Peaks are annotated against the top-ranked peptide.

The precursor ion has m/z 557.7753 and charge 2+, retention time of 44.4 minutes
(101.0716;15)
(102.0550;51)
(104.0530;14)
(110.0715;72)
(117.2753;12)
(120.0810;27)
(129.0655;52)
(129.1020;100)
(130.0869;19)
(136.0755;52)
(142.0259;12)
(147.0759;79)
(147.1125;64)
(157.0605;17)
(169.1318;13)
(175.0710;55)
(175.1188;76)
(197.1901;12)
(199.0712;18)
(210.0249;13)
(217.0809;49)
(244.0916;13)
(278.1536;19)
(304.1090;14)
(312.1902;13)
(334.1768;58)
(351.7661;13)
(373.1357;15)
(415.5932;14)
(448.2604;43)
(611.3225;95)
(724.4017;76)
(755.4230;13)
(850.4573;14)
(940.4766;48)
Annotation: 147.1125 = y(1)+, 278.1536 = y(2)+, 448.2604 = y(4)+, 611.3225 = y(5)+, 724.4017 = y(6)+, 940.4766 = y(8)+, 175.0710 = b(2)+, 129.1020 = y(1)-H2O+, 130.0869 = y(1)-NH3+, 157.0605 = b(2)-H2O+, 244.0916 = b(3)-H2O+, 373.1357 = b(4)-H2O+, 147.0759 = a(2)+, 199.0712 = SE-H2O internal, 217.0809 = SE internal, 334.1768 = IYG internal, 102.0550 = E immonium, 104.0530 = M immonium, 136.0755 = Y immonium
Putative peptide: SSSEIYGLMK, 99%
Share of listed intensity explained: 70%
Bond coverage: 6 of 9
Neutral mass: 1113.536 Da

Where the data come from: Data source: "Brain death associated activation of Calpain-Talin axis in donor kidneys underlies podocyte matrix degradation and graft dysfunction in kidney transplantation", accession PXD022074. In terms of species, the sample is from Homo sapiens. Recorded for this sample: run type: fraction series; material: kidney cortex biopsy, pooled; fraction: gel slice 13. Digestion of the proteins employed trypsin. These spectra were measured on Q Exactive HF.